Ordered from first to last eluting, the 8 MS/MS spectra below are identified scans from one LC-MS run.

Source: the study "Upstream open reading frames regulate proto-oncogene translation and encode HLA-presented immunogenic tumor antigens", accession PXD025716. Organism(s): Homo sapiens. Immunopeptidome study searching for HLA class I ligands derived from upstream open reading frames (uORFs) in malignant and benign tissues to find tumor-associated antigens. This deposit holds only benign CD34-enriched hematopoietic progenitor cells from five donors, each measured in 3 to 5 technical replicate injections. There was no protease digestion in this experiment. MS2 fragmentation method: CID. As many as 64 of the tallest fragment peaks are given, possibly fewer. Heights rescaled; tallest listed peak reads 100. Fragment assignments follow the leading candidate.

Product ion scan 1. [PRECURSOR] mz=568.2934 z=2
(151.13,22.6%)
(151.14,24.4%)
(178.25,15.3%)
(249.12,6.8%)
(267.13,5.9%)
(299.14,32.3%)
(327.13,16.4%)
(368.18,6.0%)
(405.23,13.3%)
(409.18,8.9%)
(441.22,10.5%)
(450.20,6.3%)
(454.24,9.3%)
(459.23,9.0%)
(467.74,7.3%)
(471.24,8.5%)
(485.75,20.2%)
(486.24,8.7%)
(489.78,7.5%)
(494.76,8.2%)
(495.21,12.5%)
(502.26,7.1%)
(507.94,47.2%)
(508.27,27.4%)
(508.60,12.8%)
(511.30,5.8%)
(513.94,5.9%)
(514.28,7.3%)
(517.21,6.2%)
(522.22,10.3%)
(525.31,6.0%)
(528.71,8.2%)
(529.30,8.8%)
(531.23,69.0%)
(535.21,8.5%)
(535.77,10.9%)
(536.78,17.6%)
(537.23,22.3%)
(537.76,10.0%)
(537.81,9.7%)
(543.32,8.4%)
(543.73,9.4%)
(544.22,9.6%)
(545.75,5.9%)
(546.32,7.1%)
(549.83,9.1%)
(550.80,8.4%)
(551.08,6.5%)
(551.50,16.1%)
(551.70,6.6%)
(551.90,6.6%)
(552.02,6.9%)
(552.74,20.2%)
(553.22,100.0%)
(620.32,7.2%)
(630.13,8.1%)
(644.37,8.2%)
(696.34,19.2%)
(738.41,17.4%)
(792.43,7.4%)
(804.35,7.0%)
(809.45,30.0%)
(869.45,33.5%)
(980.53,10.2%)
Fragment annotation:
  267.13 y2+
  738.41 y6+
  809.45 y7+
  405.23 y7++
  327.13 b2+
  869.45 b7+
  485.75 b8++
  249.12 y2-H2O+
  299.14 a2+
Top candidate: YYASQKKTF
Confidence: 99%
Other possibilities: none in contention

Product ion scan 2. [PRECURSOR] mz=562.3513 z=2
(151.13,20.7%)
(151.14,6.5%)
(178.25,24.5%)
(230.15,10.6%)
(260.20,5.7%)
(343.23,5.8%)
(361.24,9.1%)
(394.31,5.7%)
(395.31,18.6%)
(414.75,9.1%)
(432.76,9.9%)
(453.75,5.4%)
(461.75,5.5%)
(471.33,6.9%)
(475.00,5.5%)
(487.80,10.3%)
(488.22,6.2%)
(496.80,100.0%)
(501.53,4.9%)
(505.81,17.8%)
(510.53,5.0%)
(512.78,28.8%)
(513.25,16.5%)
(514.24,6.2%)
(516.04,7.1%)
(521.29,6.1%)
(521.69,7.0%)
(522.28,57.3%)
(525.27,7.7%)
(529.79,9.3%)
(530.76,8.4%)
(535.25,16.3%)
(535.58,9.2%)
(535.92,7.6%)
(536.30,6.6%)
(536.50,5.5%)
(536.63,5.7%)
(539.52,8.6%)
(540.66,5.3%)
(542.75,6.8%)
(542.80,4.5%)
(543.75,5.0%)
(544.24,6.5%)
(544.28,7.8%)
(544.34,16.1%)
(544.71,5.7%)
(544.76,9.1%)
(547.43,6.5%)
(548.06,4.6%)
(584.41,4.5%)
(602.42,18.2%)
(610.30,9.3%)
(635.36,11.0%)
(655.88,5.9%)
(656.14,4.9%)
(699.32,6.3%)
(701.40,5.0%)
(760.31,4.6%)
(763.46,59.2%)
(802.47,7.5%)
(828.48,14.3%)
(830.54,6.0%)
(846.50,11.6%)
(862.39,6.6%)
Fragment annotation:
  260.20 y2+
  361.24 y3+
  602.42 y5+
  830.54 y7+
  522.28 b4+
  635.36 b5+
  763.46 b6+
  432.76 b7++
  496.80 b8++
  343.23 y3-H2O+
  471.33 y4-H2O+
  584.41 y5-H2O+
  846.50 b7-H2O+
  487.80 b8-H2O++
  230.15 KT internal
Top candidate: HRIDLKTKI
Confidence: 99%
Other possibilities: none in contention

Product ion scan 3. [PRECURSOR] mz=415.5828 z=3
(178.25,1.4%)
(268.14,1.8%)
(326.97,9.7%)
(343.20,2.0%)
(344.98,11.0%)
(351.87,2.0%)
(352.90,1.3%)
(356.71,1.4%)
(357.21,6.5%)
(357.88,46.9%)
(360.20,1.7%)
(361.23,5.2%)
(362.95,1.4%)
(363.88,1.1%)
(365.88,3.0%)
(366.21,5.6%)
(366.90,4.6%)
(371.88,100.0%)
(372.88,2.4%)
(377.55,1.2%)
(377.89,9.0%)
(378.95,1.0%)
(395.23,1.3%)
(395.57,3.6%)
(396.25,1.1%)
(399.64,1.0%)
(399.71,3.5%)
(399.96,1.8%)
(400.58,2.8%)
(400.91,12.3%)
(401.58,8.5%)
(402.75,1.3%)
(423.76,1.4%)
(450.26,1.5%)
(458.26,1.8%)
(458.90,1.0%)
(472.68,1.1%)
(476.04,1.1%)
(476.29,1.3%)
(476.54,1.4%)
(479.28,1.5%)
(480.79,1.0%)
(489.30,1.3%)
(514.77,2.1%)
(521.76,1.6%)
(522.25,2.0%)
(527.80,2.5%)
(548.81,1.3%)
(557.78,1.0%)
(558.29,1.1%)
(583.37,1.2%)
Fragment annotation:
  489.30 y7++
  268.14 b2+
  479.28 b7++
  583.37 y4-NH3+
  423.76 y6-H2O++
  480.79 y7-NH3++
  548.81 b8-NH3++
Top candidate: (pyro)-QRLTYRRRL
Confidence: 90%
Other possibilities: none in contention

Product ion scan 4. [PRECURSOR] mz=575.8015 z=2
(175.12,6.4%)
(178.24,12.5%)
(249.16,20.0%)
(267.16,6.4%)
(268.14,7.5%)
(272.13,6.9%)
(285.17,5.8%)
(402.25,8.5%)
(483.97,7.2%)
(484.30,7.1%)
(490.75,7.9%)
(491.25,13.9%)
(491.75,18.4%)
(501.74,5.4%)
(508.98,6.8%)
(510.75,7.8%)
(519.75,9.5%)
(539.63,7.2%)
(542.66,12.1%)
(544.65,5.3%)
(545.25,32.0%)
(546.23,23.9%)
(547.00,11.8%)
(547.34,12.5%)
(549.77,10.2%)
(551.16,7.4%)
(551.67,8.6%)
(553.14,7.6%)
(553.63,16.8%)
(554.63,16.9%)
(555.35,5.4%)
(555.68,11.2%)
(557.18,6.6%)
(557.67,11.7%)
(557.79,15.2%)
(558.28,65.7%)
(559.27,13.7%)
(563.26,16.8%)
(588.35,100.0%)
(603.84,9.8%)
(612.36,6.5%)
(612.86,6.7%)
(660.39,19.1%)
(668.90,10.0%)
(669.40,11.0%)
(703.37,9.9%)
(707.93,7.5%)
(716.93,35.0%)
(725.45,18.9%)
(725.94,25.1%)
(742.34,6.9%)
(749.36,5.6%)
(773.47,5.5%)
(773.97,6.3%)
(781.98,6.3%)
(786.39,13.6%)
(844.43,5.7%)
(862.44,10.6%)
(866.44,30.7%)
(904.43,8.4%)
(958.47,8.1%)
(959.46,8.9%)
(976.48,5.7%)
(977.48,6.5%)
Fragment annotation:
  175.12 y1+
  402.25 y3+
  588.35 y5+
  703.37 y6+
  866.44 y7+
  285.17 b2+
  563.26 b4+
  749.36 b6+
  862.44 b7+
  976.48 b8+
  272.13 y2-NH3+
  267.16 b2-H2O+
  268.14 b2-NH3+
  545.25 b4-H2O+
  546.23 b4-NH3+
  844.43 b7-H2O+
  958.47 b8-H2O+
  959.46 b8-NH3+
Top candidate: QRYDSVINR
Confidence: 99%
Other possibilities: none in contention

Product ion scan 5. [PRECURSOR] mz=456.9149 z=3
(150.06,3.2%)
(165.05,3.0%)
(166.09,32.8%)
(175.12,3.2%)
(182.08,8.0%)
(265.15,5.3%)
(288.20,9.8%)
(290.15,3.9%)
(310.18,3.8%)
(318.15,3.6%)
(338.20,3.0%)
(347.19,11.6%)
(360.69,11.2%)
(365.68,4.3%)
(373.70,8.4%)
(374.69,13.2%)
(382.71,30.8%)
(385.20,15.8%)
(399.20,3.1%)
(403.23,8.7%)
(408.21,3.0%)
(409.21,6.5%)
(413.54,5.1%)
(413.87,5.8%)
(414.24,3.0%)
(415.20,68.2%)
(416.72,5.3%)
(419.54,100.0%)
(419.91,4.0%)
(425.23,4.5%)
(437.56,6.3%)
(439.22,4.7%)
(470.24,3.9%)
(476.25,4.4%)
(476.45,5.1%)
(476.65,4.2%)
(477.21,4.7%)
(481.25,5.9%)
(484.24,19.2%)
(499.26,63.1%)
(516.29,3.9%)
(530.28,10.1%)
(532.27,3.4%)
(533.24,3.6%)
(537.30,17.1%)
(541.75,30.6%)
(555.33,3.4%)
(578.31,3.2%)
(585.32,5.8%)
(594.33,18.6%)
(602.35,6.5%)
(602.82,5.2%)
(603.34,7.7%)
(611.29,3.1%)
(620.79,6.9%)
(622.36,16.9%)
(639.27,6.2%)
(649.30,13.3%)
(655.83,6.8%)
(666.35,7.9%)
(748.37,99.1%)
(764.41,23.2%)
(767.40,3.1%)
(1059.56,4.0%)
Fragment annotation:
  182.08 y1+
  310.18 y2+
  537.30 y5+
  666.35 y6+
  767.40 y7+
  602.35 b5+
  416.72 b7++
  1059.56 b10+
  530.28 b10++
  594.33 b11++
  585.32 b5-NH3+
  408.21 b7-NH3++
Top candidate: KRMSVTEGGIKY
Confidence: 90%
Other possibilities: none in contention
Likely also present: SGM(ox)GKTAVF (2+, m/z 457.23): y1+ 166.09, y2+ 265.15, b5+ 477.21, y6+ 622.36, b7+ 649.30, b8+ 748.37

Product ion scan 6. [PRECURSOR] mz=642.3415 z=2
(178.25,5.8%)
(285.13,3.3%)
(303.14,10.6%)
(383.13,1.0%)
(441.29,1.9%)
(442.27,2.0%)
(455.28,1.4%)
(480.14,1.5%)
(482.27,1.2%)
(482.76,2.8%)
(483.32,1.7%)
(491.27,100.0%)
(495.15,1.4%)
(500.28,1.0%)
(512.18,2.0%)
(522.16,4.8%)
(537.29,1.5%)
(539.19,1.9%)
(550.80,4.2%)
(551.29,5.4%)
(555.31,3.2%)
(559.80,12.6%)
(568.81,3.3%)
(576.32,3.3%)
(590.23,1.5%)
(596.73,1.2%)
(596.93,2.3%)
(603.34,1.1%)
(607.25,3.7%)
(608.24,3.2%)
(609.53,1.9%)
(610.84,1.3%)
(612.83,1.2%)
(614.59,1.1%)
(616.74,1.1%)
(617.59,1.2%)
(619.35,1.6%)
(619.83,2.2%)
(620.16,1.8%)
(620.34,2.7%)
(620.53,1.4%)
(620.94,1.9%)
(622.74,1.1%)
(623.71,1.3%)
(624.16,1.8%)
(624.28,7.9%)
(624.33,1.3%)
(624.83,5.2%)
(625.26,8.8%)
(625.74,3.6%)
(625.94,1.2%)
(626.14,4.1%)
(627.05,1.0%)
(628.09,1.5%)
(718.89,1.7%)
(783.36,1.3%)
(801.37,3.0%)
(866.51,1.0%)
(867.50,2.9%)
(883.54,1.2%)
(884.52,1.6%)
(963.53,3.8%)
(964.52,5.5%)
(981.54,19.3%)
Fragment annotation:
  303.14 y2+
  801.37 y6+
  483.32 b4+
  866.51 b7+
  981.54 b8+
  491.27 b8++
  559.80 b9++
  285.13 y2-H2O+
  783.36 y6-H2O+
  963.53 b8-H2O+
  964.52 b8-NH3+
  482.27 b8-H2O++
  482.76 b8-NH3++
  550.80 b9-H2O++
  551.29 b9-NH3++
Top candidate: GRIRHVFDHF
Confidence: 90%
Other possibilities: none in contention

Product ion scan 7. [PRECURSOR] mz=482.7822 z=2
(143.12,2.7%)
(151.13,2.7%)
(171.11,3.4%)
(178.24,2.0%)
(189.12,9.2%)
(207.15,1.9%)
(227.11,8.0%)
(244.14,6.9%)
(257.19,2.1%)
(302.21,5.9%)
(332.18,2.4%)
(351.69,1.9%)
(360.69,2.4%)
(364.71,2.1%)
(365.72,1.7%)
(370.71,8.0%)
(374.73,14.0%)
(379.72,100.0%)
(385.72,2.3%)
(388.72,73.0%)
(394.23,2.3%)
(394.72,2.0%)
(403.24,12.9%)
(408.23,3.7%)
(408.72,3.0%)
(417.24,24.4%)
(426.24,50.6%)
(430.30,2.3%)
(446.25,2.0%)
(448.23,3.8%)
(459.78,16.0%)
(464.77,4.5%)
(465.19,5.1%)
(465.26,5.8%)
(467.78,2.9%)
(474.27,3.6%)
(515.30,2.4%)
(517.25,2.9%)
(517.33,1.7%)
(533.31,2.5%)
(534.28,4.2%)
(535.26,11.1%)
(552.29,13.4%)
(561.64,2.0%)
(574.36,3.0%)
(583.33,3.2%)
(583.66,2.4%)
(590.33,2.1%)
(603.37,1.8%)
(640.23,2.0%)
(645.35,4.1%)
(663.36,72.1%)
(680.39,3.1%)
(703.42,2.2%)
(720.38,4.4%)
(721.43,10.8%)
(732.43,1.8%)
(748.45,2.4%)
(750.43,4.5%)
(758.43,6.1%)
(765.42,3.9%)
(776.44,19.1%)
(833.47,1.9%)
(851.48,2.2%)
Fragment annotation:
  189.12 y2+
  302.21 y3+
  430.30 y4+
  517.33 y5+
  574.36 y6+
  721.43 y7+
  244.14 b2+
  448.23 b4+
  535.26 b5+
  663.36 b6+
  332.18 b6++
  776.44 b7+
  388.72 b7++
  833.47 b8+
  417.24 b8++
  171.11 y2-H2O+
  703.42 y7-H2O+
  227.11 b2-NH3+
  517.25 b5-H2O+
  645.35 b6-H2O+
  758.43 b7-H2O+
  379.72 b7-H2O++
  408.23 b8-H2O++
  408.72 b8-NH3++
  748.45 a7+
  474.27 prec-NH3++
Top candidate: SRFGSKLGL
Confidence: 99%
Other possibilities: none in contention

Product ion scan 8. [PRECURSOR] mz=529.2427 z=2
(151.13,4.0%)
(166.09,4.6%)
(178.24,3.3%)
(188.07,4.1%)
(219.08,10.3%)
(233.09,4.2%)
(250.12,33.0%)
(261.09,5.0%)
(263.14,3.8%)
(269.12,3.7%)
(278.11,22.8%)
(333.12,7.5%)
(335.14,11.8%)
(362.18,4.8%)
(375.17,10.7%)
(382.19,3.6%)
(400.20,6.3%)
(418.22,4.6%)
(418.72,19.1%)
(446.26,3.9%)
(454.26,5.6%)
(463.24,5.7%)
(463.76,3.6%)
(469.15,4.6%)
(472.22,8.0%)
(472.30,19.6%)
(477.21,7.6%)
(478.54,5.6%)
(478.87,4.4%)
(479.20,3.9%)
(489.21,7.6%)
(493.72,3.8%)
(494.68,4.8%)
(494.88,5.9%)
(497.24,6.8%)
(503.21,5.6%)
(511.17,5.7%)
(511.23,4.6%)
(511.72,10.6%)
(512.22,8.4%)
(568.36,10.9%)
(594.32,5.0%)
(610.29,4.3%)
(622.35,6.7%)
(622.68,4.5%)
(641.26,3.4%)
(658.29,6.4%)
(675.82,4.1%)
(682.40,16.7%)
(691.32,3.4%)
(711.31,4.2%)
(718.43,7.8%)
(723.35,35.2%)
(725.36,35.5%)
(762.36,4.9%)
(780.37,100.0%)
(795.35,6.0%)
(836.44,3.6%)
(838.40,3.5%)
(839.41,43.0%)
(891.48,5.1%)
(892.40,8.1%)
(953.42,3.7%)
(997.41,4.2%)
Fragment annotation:
  166.09 y1+
  723.35 y7+
  362.18 y7++
  780.37 y8+
  472.22 y9++
  278.11 b2+
  335.14 b3+
  691.32 b6+
  892.40 b9+
  762.36 y8-H2O+
  261.09 b2-NH3+
  250.12 a2+
Top candidate: NYGPMKGGSF
Confidence: 95%
Other possibilities: none in contention
Likely also present: AM(ox)NPVEHPF (2+, m/z 529.24): b2+ 219.08, y2+ 263.14, b3+ 333.12, y3+ 400.20, b6+ 658.29, y6+ 725.36, b7+ 795.35, y7+ 839.41